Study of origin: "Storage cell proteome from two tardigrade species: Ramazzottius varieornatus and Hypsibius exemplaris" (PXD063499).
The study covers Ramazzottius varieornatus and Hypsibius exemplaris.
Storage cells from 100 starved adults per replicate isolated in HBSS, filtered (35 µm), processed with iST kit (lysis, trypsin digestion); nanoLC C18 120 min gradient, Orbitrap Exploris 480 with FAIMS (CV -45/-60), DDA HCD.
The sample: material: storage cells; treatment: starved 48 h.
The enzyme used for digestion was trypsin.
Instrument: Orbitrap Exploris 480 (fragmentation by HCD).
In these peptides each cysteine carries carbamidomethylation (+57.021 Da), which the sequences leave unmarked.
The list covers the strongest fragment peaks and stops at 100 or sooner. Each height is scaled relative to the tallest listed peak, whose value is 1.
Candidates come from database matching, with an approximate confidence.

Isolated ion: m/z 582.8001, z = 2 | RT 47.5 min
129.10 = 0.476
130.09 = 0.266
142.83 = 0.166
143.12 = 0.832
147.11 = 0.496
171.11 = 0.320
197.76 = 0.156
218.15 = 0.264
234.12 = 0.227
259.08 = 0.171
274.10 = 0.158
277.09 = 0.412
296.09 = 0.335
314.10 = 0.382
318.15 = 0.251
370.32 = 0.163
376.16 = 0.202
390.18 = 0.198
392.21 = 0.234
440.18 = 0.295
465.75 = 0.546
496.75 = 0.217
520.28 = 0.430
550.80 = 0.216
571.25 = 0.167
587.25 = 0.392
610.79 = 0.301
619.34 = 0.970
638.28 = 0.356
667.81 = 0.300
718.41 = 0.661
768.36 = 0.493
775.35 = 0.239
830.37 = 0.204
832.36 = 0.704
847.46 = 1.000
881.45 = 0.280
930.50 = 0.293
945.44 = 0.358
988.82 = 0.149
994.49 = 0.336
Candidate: GLM[+15.9949]EVVQSSAK, probability 99%
Formula: C48H85N13O18S
Precursor neutral mass: 1163.586 Da
Annotation: y1-H2O = 129.10; y1-NH3 = 130.09; a2 = 143.12; y1 = 147.11; b2 = 171.11; y2 = 218.15; int(M[+15.9949]E-H2O) = 259.08; int(M[+15.9949]E) = 277.09; b3 = 318.15; int(M[+15.9949]EV) = 376.16; y4 = 392.21; y5 = 520.28; precursor-CH4SO^2+ = 550.80; y6 = 619.34; y7 = 718.41; y8 = 847.46; y9-CH4SO = 930.50; y9 = 994.49